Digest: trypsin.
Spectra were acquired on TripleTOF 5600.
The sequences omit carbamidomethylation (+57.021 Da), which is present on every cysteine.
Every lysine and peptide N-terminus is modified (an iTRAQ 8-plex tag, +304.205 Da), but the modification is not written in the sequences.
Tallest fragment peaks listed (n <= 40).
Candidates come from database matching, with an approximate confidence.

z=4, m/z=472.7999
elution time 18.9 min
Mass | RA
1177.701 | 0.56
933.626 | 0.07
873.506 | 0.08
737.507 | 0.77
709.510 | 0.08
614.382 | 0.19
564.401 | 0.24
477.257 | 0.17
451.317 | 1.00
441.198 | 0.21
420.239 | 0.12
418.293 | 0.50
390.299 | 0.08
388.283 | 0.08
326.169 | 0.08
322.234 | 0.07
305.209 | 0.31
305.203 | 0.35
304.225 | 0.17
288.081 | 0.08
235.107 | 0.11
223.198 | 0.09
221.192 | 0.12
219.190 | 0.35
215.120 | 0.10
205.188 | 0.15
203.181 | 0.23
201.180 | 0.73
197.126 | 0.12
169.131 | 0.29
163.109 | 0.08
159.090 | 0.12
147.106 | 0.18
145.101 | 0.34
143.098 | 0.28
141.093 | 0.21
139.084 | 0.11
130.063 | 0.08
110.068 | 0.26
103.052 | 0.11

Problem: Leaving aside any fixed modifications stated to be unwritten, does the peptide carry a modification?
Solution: Nope.

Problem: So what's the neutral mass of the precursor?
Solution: 1887.170 Da; that is (m/z − 1.00728) times 4.

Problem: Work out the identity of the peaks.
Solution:
- y1, 451.317
- y2, 564.401
- b1, 737.507
- b3, 933.626
- b5, 1177.701
- a1, 709.510
- internal PVE, 326.169
- internal PVED, 441.198
- tag ion, 305.209

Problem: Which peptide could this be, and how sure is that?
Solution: KPVEDFLK
Conf.: confident

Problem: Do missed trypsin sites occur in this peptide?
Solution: Zero missed sites.

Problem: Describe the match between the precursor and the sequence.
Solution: Theoretical m/z = 472.7972, thus error = +5.7 ppm.

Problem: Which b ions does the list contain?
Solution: b1, b3 and b5.